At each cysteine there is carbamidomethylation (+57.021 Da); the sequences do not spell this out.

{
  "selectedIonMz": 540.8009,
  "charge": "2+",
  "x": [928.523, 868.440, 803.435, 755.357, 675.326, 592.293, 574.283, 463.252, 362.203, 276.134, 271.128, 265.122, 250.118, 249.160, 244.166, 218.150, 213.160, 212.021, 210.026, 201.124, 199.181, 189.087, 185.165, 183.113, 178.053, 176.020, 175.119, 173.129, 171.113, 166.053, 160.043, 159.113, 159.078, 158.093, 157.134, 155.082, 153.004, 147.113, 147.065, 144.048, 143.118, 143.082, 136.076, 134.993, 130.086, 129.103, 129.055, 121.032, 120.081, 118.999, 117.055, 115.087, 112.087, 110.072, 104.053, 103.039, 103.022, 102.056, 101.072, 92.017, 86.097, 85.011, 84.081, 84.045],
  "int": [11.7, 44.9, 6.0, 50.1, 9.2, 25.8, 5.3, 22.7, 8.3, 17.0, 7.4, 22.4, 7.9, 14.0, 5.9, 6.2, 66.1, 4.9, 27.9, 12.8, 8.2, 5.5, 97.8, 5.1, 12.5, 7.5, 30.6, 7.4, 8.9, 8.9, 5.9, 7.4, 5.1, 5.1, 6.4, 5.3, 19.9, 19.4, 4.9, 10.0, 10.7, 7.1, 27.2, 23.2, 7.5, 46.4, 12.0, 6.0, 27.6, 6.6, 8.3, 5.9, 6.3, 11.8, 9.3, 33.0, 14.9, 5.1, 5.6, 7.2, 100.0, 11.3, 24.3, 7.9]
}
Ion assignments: imm. L/I = 86.097, a2 = 185.165, b2 = 213.160, y7 = 755.357, y1-H2O = 129.103, y8 = 868.440, imm. Y = 136.076, y6 = 592.293, imm. K-NH3 = 84.081, y5 = 463.252, y1 = 147.113, y2-NH3 = 201.124, y4 = 362.203, imm. E-H2O = 84.045, y1-NH3 = 130.086, y2 = 218.150, y6-H2O = 574.283, imm. E = 102.056, TG internal = 159.078
Putative peptide: VLIYETGSAK, probability 0.99
Modified residues: none
Molecular formula: C49H81N11O16
Calculated mass: 1079.5863 Da
Mass error: +0.9 ppm
Bonds covered: 7 of 9
Protein's organism: Saccharomyces cerevisiae

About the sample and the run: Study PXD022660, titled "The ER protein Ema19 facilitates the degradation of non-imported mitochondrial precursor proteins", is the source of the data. Species in the dataset: Chlamydomonas reinhardtii and Saccharomyces cerevisiae. Recorded for this sample: material: cell lysate; medium: full medium with 2% glucose; extract: GFP-Trap co-immunoprecipitation, on-bead tryptic digest. The digesting enzyme was trypsin. Analysis was carried out on Q Exactive HF. Fragment peaks have been charge-reduced to 1+ wherever their charge could be determined.